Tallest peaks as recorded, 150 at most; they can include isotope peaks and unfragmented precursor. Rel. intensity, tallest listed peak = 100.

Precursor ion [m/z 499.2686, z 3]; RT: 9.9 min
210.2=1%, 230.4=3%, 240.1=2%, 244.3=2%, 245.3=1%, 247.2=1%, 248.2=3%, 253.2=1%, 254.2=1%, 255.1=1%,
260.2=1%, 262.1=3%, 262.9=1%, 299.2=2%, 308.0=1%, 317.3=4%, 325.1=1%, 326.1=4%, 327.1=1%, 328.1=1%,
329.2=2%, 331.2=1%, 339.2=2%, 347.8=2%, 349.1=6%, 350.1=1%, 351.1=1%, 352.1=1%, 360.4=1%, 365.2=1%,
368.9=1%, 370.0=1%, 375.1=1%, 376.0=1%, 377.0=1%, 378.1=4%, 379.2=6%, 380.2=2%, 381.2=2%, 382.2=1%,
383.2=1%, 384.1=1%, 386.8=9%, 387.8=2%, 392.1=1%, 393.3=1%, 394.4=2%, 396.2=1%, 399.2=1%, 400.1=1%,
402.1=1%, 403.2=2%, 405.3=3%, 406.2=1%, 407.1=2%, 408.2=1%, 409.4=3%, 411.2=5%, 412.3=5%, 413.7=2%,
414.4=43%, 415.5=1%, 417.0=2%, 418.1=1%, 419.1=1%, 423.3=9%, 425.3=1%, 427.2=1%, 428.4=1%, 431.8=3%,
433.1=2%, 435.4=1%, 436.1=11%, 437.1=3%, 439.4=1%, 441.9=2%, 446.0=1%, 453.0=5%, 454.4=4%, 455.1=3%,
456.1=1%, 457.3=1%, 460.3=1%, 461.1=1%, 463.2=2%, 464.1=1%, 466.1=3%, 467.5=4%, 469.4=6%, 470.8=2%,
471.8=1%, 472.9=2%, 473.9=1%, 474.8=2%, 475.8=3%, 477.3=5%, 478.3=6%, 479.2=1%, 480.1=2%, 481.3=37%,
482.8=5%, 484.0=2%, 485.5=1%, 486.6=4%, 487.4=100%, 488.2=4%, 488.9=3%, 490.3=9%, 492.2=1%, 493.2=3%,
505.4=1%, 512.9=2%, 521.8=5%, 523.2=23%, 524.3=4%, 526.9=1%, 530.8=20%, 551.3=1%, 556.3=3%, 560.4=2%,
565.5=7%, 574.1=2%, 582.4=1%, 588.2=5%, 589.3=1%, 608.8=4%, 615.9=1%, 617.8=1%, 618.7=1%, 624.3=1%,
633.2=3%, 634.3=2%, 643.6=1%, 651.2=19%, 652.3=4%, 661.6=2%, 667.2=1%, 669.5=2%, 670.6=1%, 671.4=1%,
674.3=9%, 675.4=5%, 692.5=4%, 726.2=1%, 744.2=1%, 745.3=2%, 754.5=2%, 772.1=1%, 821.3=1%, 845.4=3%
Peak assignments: 487.4 is b7++ | 414.4 is b2+ or b6-H2O++ | 523.2 is y5+ | 530.8 is b8++ | 651.2 is y6+ | 436.1 is y4+ | 423.3 is b6++ | 349.1 is y3+ | 588.2 is b4+ | 411.2 is y7++ | 652.3 is y6+ M+1 | 524.3 is y5+ M+1 | 845.4 is b6+ | 437.1 is y4+ M+1 | 262.1 is y2+ | 350.1 is y3+ M+1 | 589.3 is b4+ M+1
Likeliest peptide: [TMT6plex]-ALSSSK[Acetyl]QSSSSR - 99%
Formula: C57[13C]4H107N18[15N]O24; Monoisotopic mass: 1494.7841 Da; Precursor error: -0.1 ppm; Bond coverage: 7 of 11; Organism: Homo sapiens; Stretches of unproven order: A1-S4, S11-R12

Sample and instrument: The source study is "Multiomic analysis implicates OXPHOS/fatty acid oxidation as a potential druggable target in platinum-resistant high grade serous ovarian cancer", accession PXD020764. Sample organism: Homo sapiens. The digestion used trypsin. Acquired on Orbitrap Fusion with CID. Fragment m/z values are accurate only to about 0.5.